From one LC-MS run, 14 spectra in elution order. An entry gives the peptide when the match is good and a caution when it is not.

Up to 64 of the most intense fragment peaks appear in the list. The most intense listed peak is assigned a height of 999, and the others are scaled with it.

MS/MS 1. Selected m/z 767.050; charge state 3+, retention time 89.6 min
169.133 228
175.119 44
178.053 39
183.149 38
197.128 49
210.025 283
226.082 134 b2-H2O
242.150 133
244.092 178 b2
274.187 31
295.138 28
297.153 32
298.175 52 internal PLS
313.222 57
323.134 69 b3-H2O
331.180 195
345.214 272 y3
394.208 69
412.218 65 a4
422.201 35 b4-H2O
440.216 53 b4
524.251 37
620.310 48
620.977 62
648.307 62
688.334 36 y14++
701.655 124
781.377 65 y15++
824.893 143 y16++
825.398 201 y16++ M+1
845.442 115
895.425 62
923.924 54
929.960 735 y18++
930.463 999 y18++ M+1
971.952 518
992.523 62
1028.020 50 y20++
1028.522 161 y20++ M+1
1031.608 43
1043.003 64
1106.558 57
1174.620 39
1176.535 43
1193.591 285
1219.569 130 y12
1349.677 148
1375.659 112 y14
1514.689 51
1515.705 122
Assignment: ENPVPLSWGVGEGGKETTDPTK selected as M+1 (high, 90%)

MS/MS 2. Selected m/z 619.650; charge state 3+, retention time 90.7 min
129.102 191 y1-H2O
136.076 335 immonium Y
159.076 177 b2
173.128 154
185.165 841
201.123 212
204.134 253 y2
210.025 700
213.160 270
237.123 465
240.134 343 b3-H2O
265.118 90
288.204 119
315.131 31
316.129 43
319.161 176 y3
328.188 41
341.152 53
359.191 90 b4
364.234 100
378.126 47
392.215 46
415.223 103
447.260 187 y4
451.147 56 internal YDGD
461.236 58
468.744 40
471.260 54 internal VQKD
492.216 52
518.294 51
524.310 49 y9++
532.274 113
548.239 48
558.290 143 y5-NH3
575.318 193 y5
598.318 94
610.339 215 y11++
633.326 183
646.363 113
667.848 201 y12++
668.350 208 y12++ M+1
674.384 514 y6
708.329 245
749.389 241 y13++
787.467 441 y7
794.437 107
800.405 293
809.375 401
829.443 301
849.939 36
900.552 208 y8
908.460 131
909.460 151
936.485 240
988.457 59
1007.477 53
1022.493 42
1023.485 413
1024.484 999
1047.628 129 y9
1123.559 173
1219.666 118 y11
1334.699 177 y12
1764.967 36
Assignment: GTVTYDGDFLIVQKDGK selected as M+1 (very high, 99%)

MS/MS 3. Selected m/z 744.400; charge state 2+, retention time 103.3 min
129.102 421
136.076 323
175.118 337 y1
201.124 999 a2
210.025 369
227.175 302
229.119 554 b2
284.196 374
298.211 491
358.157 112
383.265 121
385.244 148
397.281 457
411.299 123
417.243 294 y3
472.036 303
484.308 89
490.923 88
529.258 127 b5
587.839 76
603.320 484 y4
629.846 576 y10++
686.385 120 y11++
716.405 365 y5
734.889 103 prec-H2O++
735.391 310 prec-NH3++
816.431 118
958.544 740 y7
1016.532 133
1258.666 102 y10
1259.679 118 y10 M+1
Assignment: DLSNVNKLWLER selected as M+1 (very high, 99%)

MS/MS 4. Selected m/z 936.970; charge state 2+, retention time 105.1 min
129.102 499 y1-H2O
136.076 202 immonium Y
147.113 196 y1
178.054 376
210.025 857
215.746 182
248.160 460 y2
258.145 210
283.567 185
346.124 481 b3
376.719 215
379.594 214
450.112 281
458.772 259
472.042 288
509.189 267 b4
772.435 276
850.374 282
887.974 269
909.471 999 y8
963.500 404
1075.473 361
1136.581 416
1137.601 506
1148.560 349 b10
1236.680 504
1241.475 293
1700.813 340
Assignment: TDEYKVNIGQFTLDTK selected as M+1 (high, 90%)

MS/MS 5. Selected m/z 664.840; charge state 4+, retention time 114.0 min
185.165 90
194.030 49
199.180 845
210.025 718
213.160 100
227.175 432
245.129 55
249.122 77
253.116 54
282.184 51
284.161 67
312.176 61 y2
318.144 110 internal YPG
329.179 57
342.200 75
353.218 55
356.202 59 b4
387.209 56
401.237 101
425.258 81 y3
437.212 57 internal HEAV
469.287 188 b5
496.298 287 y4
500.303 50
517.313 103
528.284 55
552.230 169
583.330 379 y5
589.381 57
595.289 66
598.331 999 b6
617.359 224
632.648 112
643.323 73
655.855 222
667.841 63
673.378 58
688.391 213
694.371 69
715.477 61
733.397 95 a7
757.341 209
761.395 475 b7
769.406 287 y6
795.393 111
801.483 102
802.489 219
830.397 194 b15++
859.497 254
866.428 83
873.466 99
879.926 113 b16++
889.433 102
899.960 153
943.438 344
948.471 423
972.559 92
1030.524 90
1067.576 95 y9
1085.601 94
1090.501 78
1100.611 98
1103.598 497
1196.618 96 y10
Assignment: RAAGIEYPGYMIHEAVQWSAIHR selected as M+1 (very high, 99%)

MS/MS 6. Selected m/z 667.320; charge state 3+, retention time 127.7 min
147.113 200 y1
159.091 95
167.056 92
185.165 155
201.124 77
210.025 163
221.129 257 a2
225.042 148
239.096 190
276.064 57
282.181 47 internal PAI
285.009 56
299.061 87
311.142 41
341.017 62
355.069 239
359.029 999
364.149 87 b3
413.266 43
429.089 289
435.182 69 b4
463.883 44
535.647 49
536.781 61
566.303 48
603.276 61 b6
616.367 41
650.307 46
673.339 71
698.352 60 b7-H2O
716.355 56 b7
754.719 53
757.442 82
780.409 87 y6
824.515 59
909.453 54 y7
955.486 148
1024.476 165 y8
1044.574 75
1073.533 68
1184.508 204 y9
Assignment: TFDAPAIVC[Carbamidomethyl]DEC[Carbamidomethyl]QFVVK selected as M+1 (very high, 99%)

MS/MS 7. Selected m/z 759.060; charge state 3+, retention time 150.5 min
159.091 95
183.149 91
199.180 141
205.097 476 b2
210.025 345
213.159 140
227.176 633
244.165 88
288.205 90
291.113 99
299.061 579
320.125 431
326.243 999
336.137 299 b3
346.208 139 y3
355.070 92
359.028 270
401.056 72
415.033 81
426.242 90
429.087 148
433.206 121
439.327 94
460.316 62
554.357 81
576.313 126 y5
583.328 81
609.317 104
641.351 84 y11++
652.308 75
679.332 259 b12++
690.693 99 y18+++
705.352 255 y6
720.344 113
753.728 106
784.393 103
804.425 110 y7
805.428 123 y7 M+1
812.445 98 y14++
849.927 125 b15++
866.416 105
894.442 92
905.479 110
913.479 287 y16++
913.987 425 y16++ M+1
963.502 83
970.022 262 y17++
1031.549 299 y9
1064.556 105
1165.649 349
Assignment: FGMLSDVKDLHNLVEMVAQK selected as M+1 (very high, 99%)

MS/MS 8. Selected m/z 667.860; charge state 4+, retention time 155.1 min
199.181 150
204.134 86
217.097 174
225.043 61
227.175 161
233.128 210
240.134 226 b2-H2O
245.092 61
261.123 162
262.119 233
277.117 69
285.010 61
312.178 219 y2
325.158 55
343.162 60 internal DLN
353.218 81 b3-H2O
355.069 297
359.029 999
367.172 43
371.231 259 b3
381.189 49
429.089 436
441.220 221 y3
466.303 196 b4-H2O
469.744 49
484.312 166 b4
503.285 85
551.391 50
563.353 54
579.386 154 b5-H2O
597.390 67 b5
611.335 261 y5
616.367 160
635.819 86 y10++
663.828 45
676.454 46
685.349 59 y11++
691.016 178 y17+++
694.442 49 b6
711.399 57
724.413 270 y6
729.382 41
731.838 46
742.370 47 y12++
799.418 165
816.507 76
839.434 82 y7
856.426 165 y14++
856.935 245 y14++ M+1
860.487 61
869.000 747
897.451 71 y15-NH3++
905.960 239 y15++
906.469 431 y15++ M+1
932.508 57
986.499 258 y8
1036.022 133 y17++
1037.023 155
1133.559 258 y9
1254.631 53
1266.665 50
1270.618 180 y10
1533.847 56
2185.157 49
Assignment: EKLILPYVDLNVHFFDLGIEHR selected as M+1 (high, 90%)

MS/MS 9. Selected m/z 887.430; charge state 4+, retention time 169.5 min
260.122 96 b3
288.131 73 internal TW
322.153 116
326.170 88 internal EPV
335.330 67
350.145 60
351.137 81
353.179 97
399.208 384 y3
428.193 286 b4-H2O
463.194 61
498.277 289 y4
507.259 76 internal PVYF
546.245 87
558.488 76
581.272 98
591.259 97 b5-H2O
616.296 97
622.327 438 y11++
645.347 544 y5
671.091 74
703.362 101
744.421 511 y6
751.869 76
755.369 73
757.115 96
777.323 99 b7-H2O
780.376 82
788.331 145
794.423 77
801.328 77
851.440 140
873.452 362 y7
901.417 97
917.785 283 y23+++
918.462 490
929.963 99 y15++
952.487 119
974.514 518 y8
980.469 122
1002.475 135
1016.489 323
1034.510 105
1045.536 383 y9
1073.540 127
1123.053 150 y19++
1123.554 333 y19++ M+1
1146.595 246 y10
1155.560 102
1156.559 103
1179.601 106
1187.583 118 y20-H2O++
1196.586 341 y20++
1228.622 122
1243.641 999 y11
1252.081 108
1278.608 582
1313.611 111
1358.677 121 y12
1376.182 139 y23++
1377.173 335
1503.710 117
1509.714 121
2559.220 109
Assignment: TGTWYGEPVYFTLGDKWWDPTATEVFVHSR selected as M+1 (very high, 99%)

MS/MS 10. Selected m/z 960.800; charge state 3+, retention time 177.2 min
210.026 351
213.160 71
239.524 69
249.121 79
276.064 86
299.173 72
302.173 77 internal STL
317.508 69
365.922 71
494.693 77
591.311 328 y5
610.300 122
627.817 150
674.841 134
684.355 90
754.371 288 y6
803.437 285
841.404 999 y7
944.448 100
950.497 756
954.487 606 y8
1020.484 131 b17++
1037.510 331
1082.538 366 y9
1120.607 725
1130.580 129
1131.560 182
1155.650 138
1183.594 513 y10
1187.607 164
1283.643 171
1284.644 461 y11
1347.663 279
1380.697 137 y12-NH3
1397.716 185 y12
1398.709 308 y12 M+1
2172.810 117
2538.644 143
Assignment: FKN[Deamidated]GELFDDWETLTTQLSYSTLDR (low, 60%); alternatively FKNGELFDDWETLTTQLSYSTLDR selected as M+1 (very low, 30%)
The 1 Da shift has two readings: isotope or deamidation.

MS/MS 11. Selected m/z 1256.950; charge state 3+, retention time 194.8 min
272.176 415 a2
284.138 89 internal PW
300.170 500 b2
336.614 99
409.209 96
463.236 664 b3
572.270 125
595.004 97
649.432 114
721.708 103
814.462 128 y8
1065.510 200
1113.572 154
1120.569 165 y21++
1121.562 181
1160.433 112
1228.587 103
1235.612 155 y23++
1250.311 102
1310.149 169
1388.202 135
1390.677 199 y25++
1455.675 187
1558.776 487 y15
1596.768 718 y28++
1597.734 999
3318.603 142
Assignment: WIYLPWEYFETPENNVKPFNSPAMPGGLLAMR selected as M+1 (high, 90%)

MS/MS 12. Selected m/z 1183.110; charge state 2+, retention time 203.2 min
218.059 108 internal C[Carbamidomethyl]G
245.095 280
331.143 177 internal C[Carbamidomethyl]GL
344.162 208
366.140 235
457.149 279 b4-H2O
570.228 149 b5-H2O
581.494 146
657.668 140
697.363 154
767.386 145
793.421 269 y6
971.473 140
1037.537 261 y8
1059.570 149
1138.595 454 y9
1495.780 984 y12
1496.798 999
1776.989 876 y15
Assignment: EQC[Carbamidomethyl]GLPALPLFTPFPIC[Carbamidomethyl]YLK selected as M+1 (high, 90%)

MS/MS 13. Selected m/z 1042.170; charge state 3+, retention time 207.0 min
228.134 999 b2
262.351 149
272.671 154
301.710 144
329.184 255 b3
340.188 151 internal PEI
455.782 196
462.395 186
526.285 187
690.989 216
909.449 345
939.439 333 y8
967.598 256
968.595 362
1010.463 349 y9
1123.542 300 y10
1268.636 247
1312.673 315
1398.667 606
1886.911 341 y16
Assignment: NLTPEIGFDLHPIYMMQLAGDMFDLNK selected as M+1 (low, 40%); alternatively NLTPEIGFDLHPIYMMQ[Deamidated]LAGDMFDLNK (very low, 20%)
The 1 Da shift has two readings: isotope or deamidation.

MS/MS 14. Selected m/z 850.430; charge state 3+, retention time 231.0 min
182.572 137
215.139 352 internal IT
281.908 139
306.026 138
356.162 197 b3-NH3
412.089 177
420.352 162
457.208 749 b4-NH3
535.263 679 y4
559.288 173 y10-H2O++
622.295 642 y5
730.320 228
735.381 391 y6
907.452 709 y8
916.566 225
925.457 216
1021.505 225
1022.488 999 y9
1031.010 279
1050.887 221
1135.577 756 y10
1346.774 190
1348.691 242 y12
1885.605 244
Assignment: QMITPVNDW[Oxidation]VNVIDTALSSC[Carbamidomethyl]IR selected as M+1 (low, 40%); alternatively QM[Oxidation]ITPVNDWVNVIDTALSSC[Carbamidomethyl]IR selected as M+1 (very low, 35%); alternatively QMITP[Oxidation]VNDWVNVIDTALSSC[Carbamidomethyl]IR selected as M+1 (very low, 10%)
Positional isomers that this scan does not fully resolve.

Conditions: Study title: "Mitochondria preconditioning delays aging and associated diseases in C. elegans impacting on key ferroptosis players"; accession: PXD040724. Sample organism: Caenorhabditis elegans. Sample details: material: whole worms; extract: tryptic digest of worm lysate. Proteins were digested with trypsin. Note that the instrument was Q Exactive.